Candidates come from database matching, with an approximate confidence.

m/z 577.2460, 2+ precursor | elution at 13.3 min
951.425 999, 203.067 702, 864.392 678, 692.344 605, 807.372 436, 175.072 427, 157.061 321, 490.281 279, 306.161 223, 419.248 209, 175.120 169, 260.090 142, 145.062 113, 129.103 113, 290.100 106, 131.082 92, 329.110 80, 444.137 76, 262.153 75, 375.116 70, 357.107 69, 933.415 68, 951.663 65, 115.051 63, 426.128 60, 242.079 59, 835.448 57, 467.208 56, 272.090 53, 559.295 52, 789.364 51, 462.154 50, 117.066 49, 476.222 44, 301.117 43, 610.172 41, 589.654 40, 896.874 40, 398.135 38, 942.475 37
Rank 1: SDSGDDSAIMR
Est. probability: 99%
PTMs: none
Precursor mass error: +5.0 ppm
Intensity explained: 82%
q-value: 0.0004
Source protein: DNA phosphorothioation-dependent restriction protein DptH (SAMN02745219_01086, A0A1M6E0T0)
Precursor neutral mass: 1152.477 Da
Identified fragments: 175.120 y1, 306.161 y2, 419.248 y3, 490.281 y4, 692.344 y6, 807.372 y7, 864.392 y8, 951.425 y9, 203.067 b2, 290.100 b3, 462.154 b5, 789.364 y7-H2O, 933.415 y9-H2O, 467.208 y9-H2O^2+, 272.090 b3-H2O, 329.110 b4-H2O, 444.137 b5-H2O, 175.072 a2, 117.066 internal-SG-CO, 145.062 internal-SG, 242.079 internal-DSG-H2O, 260.090 internal-DSG, 375.116 internal-DSGD

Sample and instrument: Sampled organism(s): Desulfofundulus sp. TPOSR. Experimental condition: strain: TPOSR (DSM 110707); genome: GCF_011393055.1; material: cells; treatment: methanol (20 mM) as electron donor; time: mid-exponential phase. For digestion, trypsin was used. Acquisition details: instrument Orbitrap Exploris 480, fragmentation HCD.